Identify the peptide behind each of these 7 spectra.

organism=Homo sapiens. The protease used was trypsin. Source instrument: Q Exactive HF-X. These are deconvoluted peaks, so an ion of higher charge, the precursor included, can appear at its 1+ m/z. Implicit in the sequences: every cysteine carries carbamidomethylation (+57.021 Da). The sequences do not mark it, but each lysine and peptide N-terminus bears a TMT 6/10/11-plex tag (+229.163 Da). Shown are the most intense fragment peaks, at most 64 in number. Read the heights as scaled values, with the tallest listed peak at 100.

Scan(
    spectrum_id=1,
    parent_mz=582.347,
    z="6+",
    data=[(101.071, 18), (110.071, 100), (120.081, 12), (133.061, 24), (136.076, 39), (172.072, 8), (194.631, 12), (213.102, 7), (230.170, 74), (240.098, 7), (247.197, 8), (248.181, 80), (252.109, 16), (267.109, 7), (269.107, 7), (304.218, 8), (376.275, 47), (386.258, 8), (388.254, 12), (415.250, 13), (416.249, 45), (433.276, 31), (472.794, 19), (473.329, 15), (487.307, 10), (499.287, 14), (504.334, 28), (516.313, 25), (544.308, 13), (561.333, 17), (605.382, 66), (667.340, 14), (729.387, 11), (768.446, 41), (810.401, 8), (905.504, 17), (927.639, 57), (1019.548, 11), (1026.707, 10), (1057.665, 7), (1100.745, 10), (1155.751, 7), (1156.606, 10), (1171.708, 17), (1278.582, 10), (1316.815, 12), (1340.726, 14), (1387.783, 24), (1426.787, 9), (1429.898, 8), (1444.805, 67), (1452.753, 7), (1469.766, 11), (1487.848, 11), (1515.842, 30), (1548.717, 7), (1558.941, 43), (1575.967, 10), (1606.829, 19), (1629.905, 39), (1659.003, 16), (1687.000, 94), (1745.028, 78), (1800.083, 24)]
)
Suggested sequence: KKNEELEQLYQDQEVPKPK
How sure: 0.99
Close rivals: -
Molecular formula: C143[13C]20H267N32[15N]5O45; Explained intensity: 35%; Bonds covered: 10 of 18; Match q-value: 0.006; Observed mass: 3488.038 Da
Fragment annotation:
101.071  immonium Q
136.076  immonium Y
230.170  whole tag
376.275  y1
473.329  y2
927.639  y4
1026.707  y5
1155.751  y6
1316.815  b5
1429.898  b6
1558.941  b7
1659.003  a8
1687.000  b8
1745.028  prec^2
1800.083  b9

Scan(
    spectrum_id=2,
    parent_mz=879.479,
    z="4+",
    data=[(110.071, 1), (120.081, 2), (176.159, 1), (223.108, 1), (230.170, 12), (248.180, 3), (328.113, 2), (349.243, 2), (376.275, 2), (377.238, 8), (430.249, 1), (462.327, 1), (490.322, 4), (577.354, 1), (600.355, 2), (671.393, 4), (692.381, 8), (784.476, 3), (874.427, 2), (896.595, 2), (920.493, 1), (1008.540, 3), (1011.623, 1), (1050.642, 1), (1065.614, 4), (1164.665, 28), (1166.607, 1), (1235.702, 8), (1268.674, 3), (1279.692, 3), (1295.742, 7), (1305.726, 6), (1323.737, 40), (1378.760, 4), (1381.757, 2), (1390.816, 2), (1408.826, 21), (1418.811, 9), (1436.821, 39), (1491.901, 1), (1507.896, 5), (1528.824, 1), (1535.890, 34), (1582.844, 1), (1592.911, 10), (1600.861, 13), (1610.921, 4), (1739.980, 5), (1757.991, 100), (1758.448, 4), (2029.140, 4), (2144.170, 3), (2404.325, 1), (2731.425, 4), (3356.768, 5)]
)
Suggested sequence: AELGALPDDFIDSLEKTDDDKYK
How sure: 0.90
Close rivals: -
Molecular formula: C146[13C]16H256N30[15N]4O51; Explained intensity: 10%; Bonds covered: 10 of 22; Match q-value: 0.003; Observed mass: 3513.887 Da
Fragment annotation:
120.081  immonium F
230.170  whole tag
376.275  y1
430.249  b2
600.355  b4
671.393  b5
784.476  b6
896.595  y3
1011.623  y4
2029.140  y11
2144.170  y12
2404.325  y14
2731.425  y17

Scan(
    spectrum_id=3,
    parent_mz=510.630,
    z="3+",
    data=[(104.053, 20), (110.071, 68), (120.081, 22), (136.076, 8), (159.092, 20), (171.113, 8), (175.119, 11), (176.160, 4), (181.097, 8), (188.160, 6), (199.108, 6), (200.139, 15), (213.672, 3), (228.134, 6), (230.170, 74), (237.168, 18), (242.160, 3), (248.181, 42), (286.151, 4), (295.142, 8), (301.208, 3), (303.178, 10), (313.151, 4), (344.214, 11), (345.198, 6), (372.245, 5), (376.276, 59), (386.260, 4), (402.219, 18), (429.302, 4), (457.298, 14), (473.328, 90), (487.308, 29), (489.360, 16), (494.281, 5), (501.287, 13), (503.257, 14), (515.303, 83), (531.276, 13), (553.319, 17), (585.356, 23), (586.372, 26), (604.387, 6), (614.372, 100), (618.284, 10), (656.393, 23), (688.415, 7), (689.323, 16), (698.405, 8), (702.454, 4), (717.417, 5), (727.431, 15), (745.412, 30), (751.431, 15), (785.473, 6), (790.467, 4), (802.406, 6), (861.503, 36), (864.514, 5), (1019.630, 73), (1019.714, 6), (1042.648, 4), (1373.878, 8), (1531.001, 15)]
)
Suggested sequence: DGIVMPTNPK
How sure: 0.99
Close rivals: -
Molecular formula: C62[13C]8H118N14[15N]2O19S; Explained intensity: 48%; Bonds covered: 8 of 9; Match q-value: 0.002; Observed mass: 1528.868 Da
Fragment annotation:
104.053  immonium M
230.170  whole tag
237.168  y2^2
295.142  int. PTN-H2O
313.151  int. PTN
345.198  b1
376.276  y1
402.219  b2
473.328  y2
487.308  a3
515.303  b3
586.372  a4
614.372  b4
688.415  y4
717.417  a5
745.412  b5
785.473  y5

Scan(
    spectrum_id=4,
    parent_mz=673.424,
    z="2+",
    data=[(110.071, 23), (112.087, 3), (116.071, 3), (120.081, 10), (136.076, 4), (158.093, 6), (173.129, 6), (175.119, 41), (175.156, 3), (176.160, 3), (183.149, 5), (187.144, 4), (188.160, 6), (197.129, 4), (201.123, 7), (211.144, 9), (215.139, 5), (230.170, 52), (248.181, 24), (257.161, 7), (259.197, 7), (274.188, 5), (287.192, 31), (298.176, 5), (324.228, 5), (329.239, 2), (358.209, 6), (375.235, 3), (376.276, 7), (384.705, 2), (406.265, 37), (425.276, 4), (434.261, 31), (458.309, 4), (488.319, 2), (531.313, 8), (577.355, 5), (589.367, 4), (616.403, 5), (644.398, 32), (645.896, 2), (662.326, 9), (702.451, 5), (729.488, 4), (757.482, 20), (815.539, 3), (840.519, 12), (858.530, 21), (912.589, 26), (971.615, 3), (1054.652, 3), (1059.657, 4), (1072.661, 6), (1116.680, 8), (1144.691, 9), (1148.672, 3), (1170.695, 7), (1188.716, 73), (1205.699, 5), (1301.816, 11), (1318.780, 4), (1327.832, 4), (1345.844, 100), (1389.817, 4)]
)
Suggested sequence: GFPLITITVR
How sure: 0.99
Close rivals: -
Molecular formula: C61[13C]4H109N14[15N]O15; Explained intensity: 71%; Bonds covered: 9 of 9; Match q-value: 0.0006; Observed mass: 1344.833 Da
Fragment annotation:
112.087  immonium R-NH3
120.081  immonium F
158.093  y1-NH3
173.129  int. TV-CO
175.119  y1
183.149  int. PL-CO
187.144  int. IT-CO
197.129  int. IT-H2O
201.123  int. TV
211.144  int. PL
215.139  int. IT
230.170  whole tag
257.161  y2-NH3
259.197  a1
274.188  y2
287.192  b1
324.228  int. PLI
358.209  y3-NH3
375.235  y3
406.265  a2
425.276  int. PLIT
434.261  b2
488.319  y4
531.313  b3
589.367  y5
616.403  a4
644.398  b4
702.451  y6
729.488  a5
757.482  b5
815.539  y7
840.519  b6-H2O
858.530  b6
912.589  y8
971.615  b7
1054.652  b8-H2O
1059.657  y9
1072.661  b8
1345.844  prec

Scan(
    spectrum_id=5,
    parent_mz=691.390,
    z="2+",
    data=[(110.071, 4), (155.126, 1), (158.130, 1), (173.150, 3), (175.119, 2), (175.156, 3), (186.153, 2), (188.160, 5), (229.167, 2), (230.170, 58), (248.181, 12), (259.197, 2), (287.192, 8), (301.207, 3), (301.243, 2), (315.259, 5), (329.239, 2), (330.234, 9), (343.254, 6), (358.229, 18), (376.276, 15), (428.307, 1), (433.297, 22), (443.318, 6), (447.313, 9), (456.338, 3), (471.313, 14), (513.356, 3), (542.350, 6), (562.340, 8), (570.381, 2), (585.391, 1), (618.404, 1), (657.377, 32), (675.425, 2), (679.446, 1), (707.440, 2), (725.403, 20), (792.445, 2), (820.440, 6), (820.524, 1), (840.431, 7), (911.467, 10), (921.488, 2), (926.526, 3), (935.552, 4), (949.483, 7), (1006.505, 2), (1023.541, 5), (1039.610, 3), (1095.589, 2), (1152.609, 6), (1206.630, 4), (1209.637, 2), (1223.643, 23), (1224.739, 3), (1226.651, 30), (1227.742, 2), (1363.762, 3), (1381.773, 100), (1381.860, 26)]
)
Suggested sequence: GALADYEGK
How sure: 0.99
Close rivals: -
Molecular formula: C56[13C]8H102N12[15N]2O19; Explained intensity: 65%; Bonds covered: 8 of 8; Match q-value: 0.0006; Observed mass: 1380.765 Da
Fragment annotation:
230.170  whole tag
259.197  a1
287.192  b1
330.234  a2
358.229  b2
376.276  y1
433.297  y2
443.318  a3
471.313  b3
542.350  b4
562.340  y3
657.377  b5
725.403  y4
792.445  a6
820.440  b6
840.431  y5
911.467  y6
921.488  a7
949.483  b7
1006.505  b8
1095.589  y8
1381.773  prec

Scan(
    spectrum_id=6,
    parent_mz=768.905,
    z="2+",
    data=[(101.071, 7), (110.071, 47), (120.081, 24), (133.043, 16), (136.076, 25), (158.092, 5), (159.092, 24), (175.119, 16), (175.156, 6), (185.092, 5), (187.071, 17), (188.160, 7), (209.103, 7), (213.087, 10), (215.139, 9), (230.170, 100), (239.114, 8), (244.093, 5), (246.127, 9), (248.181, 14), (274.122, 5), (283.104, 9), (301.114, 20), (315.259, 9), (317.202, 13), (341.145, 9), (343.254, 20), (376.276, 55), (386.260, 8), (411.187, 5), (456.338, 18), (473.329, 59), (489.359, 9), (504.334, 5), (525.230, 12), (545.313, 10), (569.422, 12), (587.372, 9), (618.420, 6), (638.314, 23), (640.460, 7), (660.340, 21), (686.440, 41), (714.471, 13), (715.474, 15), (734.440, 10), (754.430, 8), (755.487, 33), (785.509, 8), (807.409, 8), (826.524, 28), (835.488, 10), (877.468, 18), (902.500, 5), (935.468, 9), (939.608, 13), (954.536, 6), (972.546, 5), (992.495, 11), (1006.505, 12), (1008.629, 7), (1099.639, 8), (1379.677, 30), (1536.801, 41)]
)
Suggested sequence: SLDDFQAWLGR
How sure: 0.99
Close rivals: -
Molecular formula: C67[13C]4H106N17[15N]O20; Explained intensity: 31%; Bonds covered: 7 of 10; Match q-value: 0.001; Observed mass: 1535.795 Da
Fragment annotation:
101.071  immonium Q
120.081  immonium F
158.092  y1-NH3
159.092  immonium W
175.119  y1
230.170  whole tag
317.202  b1
545.313  b3
660.340  b4
807.409  b5
877.468  y7
935.468  b6
992.495  y8
1006.505  b7
1536.801  prec

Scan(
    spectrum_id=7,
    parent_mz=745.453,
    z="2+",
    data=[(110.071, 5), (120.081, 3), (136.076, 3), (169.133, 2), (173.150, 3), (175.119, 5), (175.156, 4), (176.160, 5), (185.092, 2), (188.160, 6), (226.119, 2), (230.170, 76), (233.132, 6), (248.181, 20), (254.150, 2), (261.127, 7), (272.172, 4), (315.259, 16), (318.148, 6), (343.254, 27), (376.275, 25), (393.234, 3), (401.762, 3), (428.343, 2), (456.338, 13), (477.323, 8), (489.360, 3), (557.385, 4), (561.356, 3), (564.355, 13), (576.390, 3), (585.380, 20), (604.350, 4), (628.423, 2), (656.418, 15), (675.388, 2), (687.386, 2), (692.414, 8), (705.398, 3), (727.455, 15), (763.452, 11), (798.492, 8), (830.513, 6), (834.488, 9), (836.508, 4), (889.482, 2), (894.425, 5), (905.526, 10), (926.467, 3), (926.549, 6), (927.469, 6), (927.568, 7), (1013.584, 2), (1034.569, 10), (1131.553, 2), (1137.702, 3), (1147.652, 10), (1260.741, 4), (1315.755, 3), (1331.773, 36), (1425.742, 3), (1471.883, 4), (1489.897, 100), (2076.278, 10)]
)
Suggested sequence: LLEAAAQSTK
How sure: 0.99
Close rivals: -
Molecular formula: C60[13C]8H118N14[15N]2O20; Explained intensity: 67%; Bonds covered: 9 of 9; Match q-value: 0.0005; Observed mass: 1488.891 Da
Fragment annotation:
230.170  whole tag
315.259  a1
343.254  b1
376.275  y1
428.343  a2
456.338  b2
477.323  y2
557.385  a3
564.355  y3
585.380  b3
628.423  a4
656.418  b4
675.388  y4-NH3
692.414  y4
727.455  b5
763.452  y5
798.492  b6
834.488  y6
905.526  y7
926.549  b7
1013.584  b8
1034.569  y8
1147.652  y9
1489.897  prec